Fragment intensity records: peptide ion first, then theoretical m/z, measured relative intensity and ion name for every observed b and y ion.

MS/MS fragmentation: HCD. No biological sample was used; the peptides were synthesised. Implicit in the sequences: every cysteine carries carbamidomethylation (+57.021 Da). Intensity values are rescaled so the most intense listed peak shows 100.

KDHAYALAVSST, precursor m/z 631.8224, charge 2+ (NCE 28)
120.066	25.0 (y1)
207.098	54.2 (y2)
244.129	2.6 (b2)
294.130	31.5 (y3)
343.666	0.8 (b6^2)
381.188	7.1 (b3)
393.198	9.9 (y4)
400.208	13.4 (b7^2)
435.727	91.7 (b8^2)
452.225	12.3 (b4)
464.235	7.4 (y5)
485.261	74.9 (b9^2)
528.777	42.3 (b10^2)
572.293	11.4 (b11^2)
577.319	3.9 (y6)
615.289	16.7 (b5)
648.356	1.7 (y7)
686.326	19.3 (b6)
799.410	38.2 (b7)
811.420	1.2 (y8)
870.447	95.6 (b8)
969.515	100.0 (b9)
1019.516	0.9 (y10)
1056.547	36.1 (b10)
1143.579	3.0 (b11)

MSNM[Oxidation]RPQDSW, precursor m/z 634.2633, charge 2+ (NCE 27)
205.097	100.0 (y1)
219.080	41.1 (b2)
292.129	92.7 (y2)
333.123	15.0 (b3)
407.156	10.4 (y3)
431.189	11.3 (b7^2)
480.158	8.1 (b4)
488.702	38.6 (b8^2)
525.227	26.4 (y8^2)
532.218	67.9 (b9^2)
535.215	2.3 (y4)
568.743	30.1 (y9^2)
632.267	55.0 (y5)
636.259	61.1 (b5)
733.312	6.3 (b6)
788.369	42.7 (y6)
861.371	50.2 (b7)
935.404	36.2 (y7)
976.398	88.5 (b8)
1049.447	70.6 (y8)
1063.430	77.3 (b9)
1136.479	74.1 (y9)

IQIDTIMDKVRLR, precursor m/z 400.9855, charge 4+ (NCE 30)
175.119	7.5 (y1)
242.150	17.4 (b2)
272.190	1.1 (y4^2)
288.203	1.8 (y2)
306.517	2.5 (y7^3)
336.237	39.2 (y5^2)
344.211	0.9 (y8^3)
355.234	3.2 (b3)
377.894	1.6 (y9^3)
393.751	22.1 (y6^2)
416.236	2.5 (y10^3)
444.304	0.7 (y3)
453.931	1.1 (y11^3)
459.271	100.0 (y7^2)
470.261	3.4 (b4)
476.274	0.3 (b12^3)
515.813	25.4 (y8^2)
543.373	0.9 (y4)
566.337	28.9 (y9^2)
571.309	4.7 (b5)
623.850	46.1 (y10^2)
671.468	3.0 (y5)
680.392	2.4 (y11^2)
786.494	1.0 (y6)
917.535	0.8 (y7)

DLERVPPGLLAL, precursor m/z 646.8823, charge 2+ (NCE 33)
132.102	19.5 (y1)
203.139	50.3 (y2)
229.118	5.1 (b2)
316.223	5.7 (y3)
355.695	3.9 (b6^2)
358.161	0.9 (b3)
404.222	1.7 (b7^2)
429.307	0.3 (y4)
432.732	11.9 (b8^2)
489.274	68.6 (b9^2)
514.262	17.8 (b4)
545.816	20.2 (b10^2)
581.335	8.3 (b11^2)
583.381	4.0 (y6)
613.330	26.2 (b5)
680.434	22.3 (y7)
710.383	4.0 (b6)
779.503	0.8 (y8)
864.457	35.2 (b8)
977.541	100.0 (b9)
1064.646	1.6 (y10)
1090.625	23.1 (b10)
1161.663	4.1 (b11)

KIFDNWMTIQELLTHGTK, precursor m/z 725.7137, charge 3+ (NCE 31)
147.113	42.0 (y1)
242.186	8.6 (b2)
305.182	29.1 (y3)
385.232	5.8 (y7^2)
442.241	21.6 (y4)
513.783	23.8 (y9^2)
543.289	50.9 (y5)
618.325	30.4 (b5)
656.373	47.0 (y6)
703.842	10.6 (b11^2)
769.457	48.4 (y7)
804.404	34.0 (b6)
898.499	69.4 (y8)
935.444	22.4 (b7)
1026.558	100.0 (y9)
1036.492	38.0 (b8)
1139.642	10.4 (y10)
1149.576	12.6 (b9)
1240.690	26.6 (y11)

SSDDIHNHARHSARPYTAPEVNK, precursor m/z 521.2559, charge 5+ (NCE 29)
131.081	16.3 (y2^2)
147.113	80.6 (y1)
175.071	61.5 (b2)
261.156	29.6 (y2)
293.663	30.0 (y5^2)
360.224	34.2 (y3)
586.320	37.9 (y5)
649.305	26.9 (b17^3)
650.001	58.4 (y17^3)
672.984	26.1 (b18^3)
695.688	100.0 (y18^3)
748.349	22.3 (b20^3)
771.725	24.6 (y20^3)

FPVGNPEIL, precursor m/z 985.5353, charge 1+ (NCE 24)
245.128	2.6 (b2)
245.186	1.0 (y2)
344.197	2.4 (b3)
401.218	1.7 (b4)
471.281	38.5 (y4)
515.261	76.3 (b5)
585.324	6.7 (y5)
612.314	3.9 (b6)
642.346	9.8 (y6)
741.357	30.1 (b7)
838.467	10.0 (y8)
854.441	100.0 (b8)

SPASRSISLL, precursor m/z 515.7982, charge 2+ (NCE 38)
132.102	100.0 (y1)
185.092	29.1 (b2)
245.186	20.6 (y2)
256.129	12.0 (b3)
293.651	6.3 (b6^2)
350.193	23.9 (b7^2)
393.709	5.7 (b8^2)
499.262	13.1 (b5)
586.294	25.1 (b6)
699.378	41.7 (b7)
775.467	32.8 (y7)
786.410	94.7 (b8)
846.504	74.6 (y8)
899.495	26.4 (b9)
943.557	6.1 (y9)

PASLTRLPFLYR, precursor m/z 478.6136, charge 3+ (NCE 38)
169.097	15.0 (b2)
175.119	30.5 (y1)
256.129	4.4 (b3)
313.685	3.6 (b6^2)
338.182	4.6 (y2)
348.197	2.8 (y5^2)
451.266	5.3 (y3)
482.790	2.6 (y7^2)
533.314	9.6 (y8^2)
589.856	9.4 (y9^2)
598.335	4.2 (y4)
626.362	2.0 (b6)
633.372	69.5 (y10^2)
668.890	100.0 (y11^2)
695.388	35.7 (y5)
808.472	14.0 (y6)

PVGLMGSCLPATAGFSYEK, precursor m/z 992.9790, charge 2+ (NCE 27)
147.113	5.1 (y1)
197.128	12.2 (b2)
254.150	35.1 (b3)
276.155	5.7 (y2)
367.234	43.9 (b4)
439.219	7.3 (y3)
498.274	21.7 (b5)
526.251	16.3 (y4)
555.296	7.5 (b6)
642.328	5.3 (b7)
673.319	6.4 (y5)
730.341	19.3 (y6)
744.345	2.2 (y14^2)
801.378	15.3 (y7)
802.359	14.2 (b8)
894.918	3.8 (y17^2)
902.425	13.6 (y8)
915.443	25.3 (b9)
944.453	2.3 (y18^2)
973.463	4.5 (y9)
1070.515	100.0 (y10)
1083.533	3.5 (b11)
1183.599	18.5 (y11)
1255.617	5.5 (b13)
1343.630	16.2 (y12)
1430.662	8.1 (y13)
1487.683	40.5 (y14)
1618.724	20.9 (y15)
1788.829	4.0 (y17)

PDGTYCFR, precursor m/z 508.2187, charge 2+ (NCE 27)
175.119	18.2 (y1)
213.087	51.0 (b2)
270.108	16.0 (b3)
371.156	10.6 (b4)
482.218	9.0 (y3)
645.281	37.2 (y4)
803.350	100.0 (y6)
918.377	91.3 (y7)

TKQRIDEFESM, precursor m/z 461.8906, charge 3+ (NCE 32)
150.058	100.0 (y1)
230.150	9.0 (b2)
237.090	32.6 (y2)
371.714	9.8 (b6^2)
436.235	17.0 (b7^2)
509.769	11.0 (b8^2)
514.310	5.9 (b4)
574.291	10.6 (b9^2)
742.421	13.7 (b6)
871.463	26.6 (b7)
1018.532	9.8 (b8)
1147.574	3.3 (b9)